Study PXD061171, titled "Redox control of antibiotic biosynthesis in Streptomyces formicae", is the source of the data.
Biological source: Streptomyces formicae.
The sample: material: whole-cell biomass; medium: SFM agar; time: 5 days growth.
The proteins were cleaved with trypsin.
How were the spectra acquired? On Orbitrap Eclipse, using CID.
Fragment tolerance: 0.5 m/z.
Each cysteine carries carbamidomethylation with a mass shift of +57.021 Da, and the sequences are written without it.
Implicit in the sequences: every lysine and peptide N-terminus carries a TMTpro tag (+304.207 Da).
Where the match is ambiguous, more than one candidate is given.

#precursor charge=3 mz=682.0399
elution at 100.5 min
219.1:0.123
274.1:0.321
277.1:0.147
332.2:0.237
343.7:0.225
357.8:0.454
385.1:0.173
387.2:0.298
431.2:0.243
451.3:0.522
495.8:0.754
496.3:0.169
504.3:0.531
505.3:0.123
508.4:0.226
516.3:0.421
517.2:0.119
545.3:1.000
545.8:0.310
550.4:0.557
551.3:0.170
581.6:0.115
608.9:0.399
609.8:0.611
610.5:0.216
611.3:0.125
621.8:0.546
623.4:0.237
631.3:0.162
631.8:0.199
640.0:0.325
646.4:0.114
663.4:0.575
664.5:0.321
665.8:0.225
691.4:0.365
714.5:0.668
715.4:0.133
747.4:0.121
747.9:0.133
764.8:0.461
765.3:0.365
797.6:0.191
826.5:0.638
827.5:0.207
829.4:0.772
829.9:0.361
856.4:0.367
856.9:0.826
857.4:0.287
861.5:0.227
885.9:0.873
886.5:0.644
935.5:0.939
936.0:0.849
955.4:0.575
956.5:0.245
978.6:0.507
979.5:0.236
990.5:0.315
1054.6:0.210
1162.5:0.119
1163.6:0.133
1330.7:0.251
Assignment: AQPIFEVEYFELVR (0.99)
Formula: C91[13C]7H147N19[15N]2O26; Monoisotopic mass: 2043.1002 Da; Precursor mass error: -1.1 ppm; Explained intensity: 52%; From protein: 1D-myo-inositol 2-acetamido-2-deoxy-alpha-D-glucopyranoside deacetylase (mshB, A0A291QEW4)
Peak annotations: 274.1 is y2, 387.2 is y3, 516.3 is y4, 663.4 is y5, 332.2 is y5^2, 826.5 is y6, 955.4 is y7, 1054.6 is y8, 1330.7 is y10, 665.8 is y10^2, 504.3 is b2, 714.5 is b4, 861.5 is b5, 431.2 is b5^2, 990.5 is b6, 545.3 is b7^2, 609.8 is b8^2, 691.4 is b9^2, 764.8 is b10^2, 829.4 is b11^2, 885.9 is b12^2, 935.5 is b13^2, 646.4 is y5-NH3, 505.3 is b2 iso1, 517.2 is y4 iso1, 664.5 is y5 iso1, 715.4 is b4 iso1, 827.5 is y6 iso1, 956.5 is y7 iso1